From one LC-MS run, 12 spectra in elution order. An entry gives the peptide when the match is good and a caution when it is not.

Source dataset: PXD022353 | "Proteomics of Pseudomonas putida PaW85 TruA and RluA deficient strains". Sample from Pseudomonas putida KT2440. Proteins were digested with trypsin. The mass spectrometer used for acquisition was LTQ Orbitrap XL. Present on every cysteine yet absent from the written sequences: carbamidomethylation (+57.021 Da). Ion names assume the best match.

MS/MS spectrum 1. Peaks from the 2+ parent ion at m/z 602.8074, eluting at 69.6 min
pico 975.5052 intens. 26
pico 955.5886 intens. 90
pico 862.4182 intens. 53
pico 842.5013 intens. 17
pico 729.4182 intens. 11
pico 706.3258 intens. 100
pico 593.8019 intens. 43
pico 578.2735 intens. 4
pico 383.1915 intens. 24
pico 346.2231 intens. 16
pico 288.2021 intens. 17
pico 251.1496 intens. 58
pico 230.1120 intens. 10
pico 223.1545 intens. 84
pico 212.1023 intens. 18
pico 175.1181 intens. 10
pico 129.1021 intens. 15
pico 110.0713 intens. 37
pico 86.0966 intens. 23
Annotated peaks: 175.1181 is y1 +R | 578.2735 is y5 | 706.3258 is y7 +GA | 862.4182 is y9 +GV | 975.5052 is y10 +I | 230.1120 is b2 +QT | 212.1023 is b2-H2O | 383.1915 is b4-NH3 | 593.8019 is p-H2O²⁺ | 86.0966 is imm(L/I)
Best candidate: QTIGVGAGQMSR - 90%

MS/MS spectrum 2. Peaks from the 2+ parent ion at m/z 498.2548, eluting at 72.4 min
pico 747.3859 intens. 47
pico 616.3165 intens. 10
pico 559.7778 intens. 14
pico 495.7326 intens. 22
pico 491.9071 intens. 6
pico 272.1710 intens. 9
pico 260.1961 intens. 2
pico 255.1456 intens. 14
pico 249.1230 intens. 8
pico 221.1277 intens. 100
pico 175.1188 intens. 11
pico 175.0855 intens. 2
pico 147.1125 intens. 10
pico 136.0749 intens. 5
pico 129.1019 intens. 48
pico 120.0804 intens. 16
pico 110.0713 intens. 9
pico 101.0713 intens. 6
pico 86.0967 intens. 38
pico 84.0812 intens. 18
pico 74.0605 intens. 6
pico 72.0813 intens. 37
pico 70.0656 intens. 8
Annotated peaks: 147.1125 is y1 +K | 260.1961 is y2 +L | 747.3859 is y6 | 249.1230 is b2 +TF | 129.1019 is y1-H2O | 74.0605 is a1 | 221.1277 is a2 | 84.0812 is imm(K-NH3) | 86.0967 is imm(L/I) | 101.0713 is imm(Q) | 120.0804 is imm(F)
Best candidate: TFTEQELK - 85%

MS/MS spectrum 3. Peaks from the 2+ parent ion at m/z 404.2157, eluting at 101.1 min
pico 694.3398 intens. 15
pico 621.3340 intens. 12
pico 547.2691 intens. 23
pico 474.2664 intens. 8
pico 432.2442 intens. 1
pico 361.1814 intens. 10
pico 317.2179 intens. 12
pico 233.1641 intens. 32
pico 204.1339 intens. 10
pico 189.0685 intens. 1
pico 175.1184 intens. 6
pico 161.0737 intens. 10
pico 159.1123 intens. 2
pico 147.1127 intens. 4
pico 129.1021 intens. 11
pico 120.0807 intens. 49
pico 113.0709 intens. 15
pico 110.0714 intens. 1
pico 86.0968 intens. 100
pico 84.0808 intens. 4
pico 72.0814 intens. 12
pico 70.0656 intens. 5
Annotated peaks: 147.1127 is y1 +K | 204.1339 is y2 +G | 317.2179 is y3 +L | 432.2442 is y4 +D | 547.2691 is y5 +D | 694.3398 is y6 +F | 129.1021 is y1-H2O | 233.1641 is a2 | 84.0808 is imm(K-NH3) | 86.0968 is imm(L/I) | 120.0807 is imm(F)
Best candidate: LFDDLGK - 95%

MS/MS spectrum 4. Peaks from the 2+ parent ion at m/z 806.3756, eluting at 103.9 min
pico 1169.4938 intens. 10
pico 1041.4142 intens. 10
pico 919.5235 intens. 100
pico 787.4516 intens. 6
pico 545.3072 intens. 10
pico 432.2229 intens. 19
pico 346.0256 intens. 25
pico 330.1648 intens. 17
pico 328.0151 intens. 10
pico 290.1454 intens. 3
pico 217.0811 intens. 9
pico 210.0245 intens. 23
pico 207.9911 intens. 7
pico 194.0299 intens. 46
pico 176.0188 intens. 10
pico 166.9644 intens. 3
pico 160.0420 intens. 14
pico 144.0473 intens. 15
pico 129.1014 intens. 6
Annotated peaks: 290.1454 is y2 +DR | 1041.4142 is y9 | 1169.4938 is y10 +K | 217.0811 is b2 +SE | 330.1648 is b3 +L
Best candidate: SELIKDAETYGDDR - 90%

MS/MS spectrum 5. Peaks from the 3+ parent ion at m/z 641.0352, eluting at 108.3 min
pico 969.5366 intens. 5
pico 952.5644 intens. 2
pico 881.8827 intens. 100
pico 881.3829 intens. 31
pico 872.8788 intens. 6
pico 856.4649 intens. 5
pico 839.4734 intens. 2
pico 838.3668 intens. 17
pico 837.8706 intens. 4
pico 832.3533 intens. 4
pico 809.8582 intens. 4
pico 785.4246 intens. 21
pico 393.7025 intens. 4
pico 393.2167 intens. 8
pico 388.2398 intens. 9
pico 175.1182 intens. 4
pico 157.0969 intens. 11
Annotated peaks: 175.1182 is y1 +R | 785.4246 is y7 | 393.2167 is y7²⁺ | 856.4649 is y8 +A | 969.5366 is y9 +L | 839.4734 is b9 | 952.5644 is b10 +I
Best candidate: LKAGVNANAILAPQQGVTR - 90%

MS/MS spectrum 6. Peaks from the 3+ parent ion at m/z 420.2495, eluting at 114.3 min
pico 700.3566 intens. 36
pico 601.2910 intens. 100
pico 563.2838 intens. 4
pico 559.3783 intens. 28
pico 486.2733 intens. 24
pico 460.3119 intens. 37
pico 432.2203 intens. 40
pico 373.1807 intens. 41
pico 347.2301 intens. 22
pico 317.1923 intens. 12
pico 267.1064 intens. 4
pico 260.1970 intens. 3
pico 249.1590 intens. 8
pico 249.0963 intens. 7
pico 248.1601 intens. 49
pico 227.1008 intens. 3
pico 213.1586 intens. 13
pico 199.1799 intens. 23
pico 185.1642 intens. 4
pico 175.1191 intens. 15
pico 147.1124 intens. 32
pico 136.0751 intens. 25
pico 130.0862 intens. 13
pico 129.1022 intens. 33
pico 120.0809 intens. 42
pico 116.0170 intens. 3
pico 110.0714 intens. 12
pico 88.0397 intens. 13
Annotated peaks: 147.1124 is y1 +K | 248.1601 is y2 +T | 347.2301 is y3 +V | 460.3119 is y4 +L | 559.3783 is y5 +V | 373.1807 is b3 +RTD | 486.2733 is b4 +L | 601.2910 is b5 +D | 700.3566 is b6 +V | 129.1022 is y1-H2O | 130.0862 is y1-NH3 | 185.1642 is internal VL-CO | 213.1586 is internal VL | 88.0397 is imm(D)
Best candidate: RTDLDVVLVTK - 99%

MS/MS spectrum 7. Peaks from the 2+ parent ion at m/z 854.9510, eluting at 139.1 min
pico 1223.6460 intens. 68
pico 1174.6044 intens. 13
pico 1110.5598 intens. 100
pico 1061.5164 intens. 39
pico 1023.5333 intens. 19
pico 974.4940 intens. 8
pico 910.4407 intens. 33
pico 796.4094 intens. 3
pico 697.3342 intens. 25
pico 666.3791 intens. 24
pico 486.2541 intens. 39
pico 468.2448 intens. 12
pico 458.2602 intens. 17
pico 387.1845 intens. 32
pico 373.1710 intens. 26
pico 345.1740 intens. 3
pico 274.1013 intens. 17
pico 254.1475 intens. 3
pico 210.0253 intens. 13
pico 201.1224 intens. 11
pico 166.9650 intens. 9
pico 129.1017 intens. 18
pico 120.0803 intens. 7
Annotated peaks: 697.3342 is y7 | 796.4094 is y8 +V | 910.4407 is y9 +N | 1023.5333 is y10 +L | 1110.5598 is y11 +S | 1223.6460 is y12 +I | 201.1224 is b2 +LS | 387.1845 is b4 +AD | 486.2541 is b5 +V | 129.1017 is y1-H2O | 254.1475 is b3-H2O | 468.2448 is b5-H2O | 458.2602 is a5 | 274.1013 is internal SAD | 373.1710 is internal SADV
Best candidate: LSADVISLNVSTSSTSK - 99%

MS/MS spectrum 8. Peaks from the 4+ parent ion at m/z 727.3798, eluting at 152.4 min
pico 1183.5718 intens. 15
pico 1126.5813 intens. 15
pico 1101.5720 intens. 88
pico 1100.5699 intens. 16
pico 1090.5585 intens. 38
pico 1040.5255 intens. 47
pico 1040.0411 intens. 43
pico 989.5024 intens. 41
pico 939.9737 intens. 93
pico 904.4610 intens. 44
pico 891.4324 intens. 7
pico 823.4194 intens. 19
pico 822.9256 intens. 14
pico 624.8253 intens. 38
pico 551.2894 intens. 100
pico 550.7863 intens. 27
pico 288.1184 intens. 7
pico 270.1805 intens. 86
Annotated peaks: 822.9256 is y14²⁺ | 904.4610 is y15²⁺ +Y | 939.9737 is y16²⁺ +A | 989.5024 is y17²⁺ +V | 1040.0411 is y18²⁺ +T | 1090.5585 is y19²⁺ +T | 1183.5718 is y21²⁺ +DA | 270.1805 is b3 +VGL | 288.1184 is internal ATD
Best candidate: VGLVATDATTVAYVEGRPYAPKGEQWK - 90%

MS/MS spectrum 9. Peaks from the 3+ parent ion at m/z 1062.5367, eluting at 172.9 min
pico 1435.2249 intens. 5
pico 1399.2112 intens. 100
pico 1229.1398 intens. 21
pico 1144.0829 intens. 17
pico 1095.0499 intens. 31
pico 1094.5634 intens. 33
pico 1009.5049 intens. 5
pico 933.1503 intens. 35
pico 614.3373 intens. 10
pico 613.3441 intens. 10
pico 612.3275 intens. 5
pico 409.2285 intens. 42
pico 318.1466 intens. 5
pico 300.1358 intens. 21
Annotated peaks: 409.2285 is y3 +HPR | 1009.5049 is y18²⁺ | 1094.5634 is y20²⁺ +GL | 1144.0829 is y21²⁺ +V | 1229.1398 is y23²⁺ +GL | 1399.2112 is y26²⁺ +PNE | 318.1466 is b3 +VSM | 300.1358 is b3-H2O
Best candidate: VSMAPNEGLVGLVGTREEPLNLENAADHPR - 60%

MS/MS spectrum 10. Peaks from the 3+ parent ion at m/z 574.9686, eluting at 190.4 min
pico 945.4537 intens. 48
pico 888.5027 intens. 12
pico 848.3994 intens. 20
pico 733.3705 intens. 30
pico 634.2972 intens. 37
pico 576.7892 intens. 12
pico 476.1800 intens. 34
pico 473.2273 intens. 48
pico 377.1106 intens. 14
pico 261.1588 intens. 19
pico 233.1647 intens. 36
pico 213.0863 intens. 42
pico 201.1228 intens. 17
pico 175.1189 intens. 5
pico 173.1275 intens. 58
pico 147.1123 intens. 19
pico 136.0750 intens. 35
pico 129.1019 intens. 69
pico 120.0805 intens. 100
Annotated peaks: 147.1123 is y1 +K | 634.2972 is y6 | 733.3705 is y7 +V | 848.3994 is y8 +D | 945.4537 is y9 +P | 473.2273 is y9²⁺ | 261.1588 is b2 +FI | 129.1019 is y1-H2O | 201.1228 is y2-NH3 | 233.1647 is a2 | 213.0863 is internal PD | 120.0805 is imm(F) | 136.0750 is imm(Y)
Best candidate: FIYALGIPDVGEETAK - 90%

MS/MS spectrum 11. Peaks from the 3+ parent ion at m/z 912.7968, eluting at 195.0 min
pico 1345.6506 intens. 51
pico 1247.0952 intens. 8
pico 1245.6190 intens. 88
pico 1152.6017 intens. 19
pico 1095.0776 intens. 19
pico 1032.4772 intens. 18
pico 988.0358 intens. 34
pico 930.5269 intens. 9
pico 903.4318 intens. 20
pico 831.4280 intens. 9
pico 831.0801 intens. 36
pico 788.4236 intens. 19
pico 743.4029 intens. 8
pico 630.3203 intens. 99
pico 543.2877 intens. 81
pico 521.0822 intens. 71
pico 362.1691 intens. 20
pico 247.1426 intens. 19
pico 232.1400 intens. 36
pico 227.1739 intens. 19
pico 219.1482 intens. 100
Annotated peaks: 930.5269 is y16²⁺ | 988.0358 is y17²⁺ +D | 1095.0776 is y19²⁺ +DV | 1152.6017 is y20²⁺ +D | 1245.6190 is y22²⁺ +DA | 247.1426 is b2 +FV | 362.1691 is b3 +D | 219.1482 is a2
Best candidate: FVDADDVDSHGTEILLLDLREHVK - 90%

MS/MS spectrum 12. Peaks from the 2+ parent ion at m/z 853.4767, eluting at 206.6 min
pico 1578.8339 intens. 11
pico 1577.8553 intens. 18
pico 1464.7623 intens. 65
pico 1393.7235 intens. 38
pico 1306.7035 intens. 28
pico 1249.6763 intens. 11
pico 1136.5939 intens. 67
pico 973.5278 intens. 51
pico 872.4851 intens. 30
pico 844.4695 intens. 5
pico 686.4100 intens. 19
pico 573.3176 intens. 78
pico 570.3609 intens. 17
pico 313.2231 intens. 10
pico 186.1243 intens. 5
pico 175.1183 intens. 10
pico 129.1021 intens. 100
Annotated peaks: 175.1183 is y1 +R | 573.3176 is y5 | 686.4100 is y6 +L | 872.4851 is y7 +W | 973.5278 is y8 +T | 1136.5939 is y9 +Y | 1249.6763 is y10 +L | 1306.7035 is y11 +G | 1393.7235 is y12 +S | 1464.7623 is y13 +A | 1577.8553 is y14 +L | 313.2231 is b3 +KLA | 570.3609 is b6 +SGL | 844.4695 is p-H2O²⁺
Best candidate: KLASGLYTWLPMGLR - 99%